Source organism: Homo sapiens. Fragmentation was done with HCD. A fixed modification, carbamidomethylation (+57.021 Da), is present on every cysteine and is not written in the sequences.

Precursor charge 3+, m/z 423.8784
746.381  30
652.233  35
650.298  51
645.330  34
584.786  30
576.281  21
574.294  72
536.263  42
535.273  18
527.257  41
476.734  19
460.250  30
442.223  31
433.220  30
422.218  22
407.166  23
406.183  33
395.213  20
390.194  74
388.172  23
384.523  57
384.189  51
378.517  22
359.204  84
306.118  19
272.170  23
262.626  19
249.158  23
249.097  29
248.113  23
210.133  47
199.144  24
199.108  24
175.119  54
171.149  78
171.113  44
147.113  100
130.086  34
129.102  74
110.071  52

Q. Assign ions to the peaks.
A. y1 +R = 175.119 | y2 +P = 272.170 | y3 +S = 359.204 | y4 +T = 460.250 | y5 +N = 574.294 | y6 +A = 645.330 | y7 +T = 746.381 | y8²⁺ +H = 442.223 | y10²⁺ +TS = 536.263 | y11²⁺ +P = 584.786 | y11³⁺ = 390.194 | b2 +TP = 199.108 | b5²⁺ +TSH = 262.626 | y8-H2O²⁺ = 433.220 | y9-H2O²⁺ = 476.734 | y10-H2O²⁺ = 527.257 | y11-NH3²⁺ = 576.281 | a2 = 171.113 | imm H = 110.071

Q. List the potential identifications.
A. TPTSHTANTSPR [firm, 99%]